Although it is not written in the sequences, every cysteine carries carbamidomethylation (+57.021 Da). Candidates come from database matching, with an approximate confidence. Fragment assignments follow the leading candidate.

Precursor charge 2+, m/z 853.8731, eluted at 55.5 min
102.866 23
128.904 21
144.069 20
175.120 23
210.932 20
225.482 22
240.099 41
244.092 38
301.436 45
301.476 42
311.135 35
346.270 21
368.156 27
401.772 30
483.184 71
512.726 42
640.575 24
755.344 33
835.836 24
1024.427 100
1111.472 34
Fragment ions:
  175.120 y(1) +R
  755.344 y(6)
  1024.427 y(9) +PGD
  512.726 y(9)²⁺
  1111.472 y(10) +S
  240.099 b(2) +[Gln->pyro-Glu]-QQ
  311.135 b(3) +A
  368.156 b(4) +G
  483.184 b(5) +D
  244.092 internal AGD
Match: [Gln->pyro-Glu]-QQAGDLSPGDAHQEDR
Confidence: 99%
Modifications: cyclisation to pyroglutamate on the N-terminus | Molecular formula: C68H103N23O29 | Theoretical neutral mass: 1705.7292 Da | Bond coverage: 8 of 15 | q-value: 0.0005 | Stretches of unproven order: Q1-Q2, P8-D10, A11-D15

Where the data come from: This sample is of Sus scrofa domesticus origin. Proteins were subjected to digestion with trypsin. Fragmentation by HCD; spectra measured on Q Exactive HF.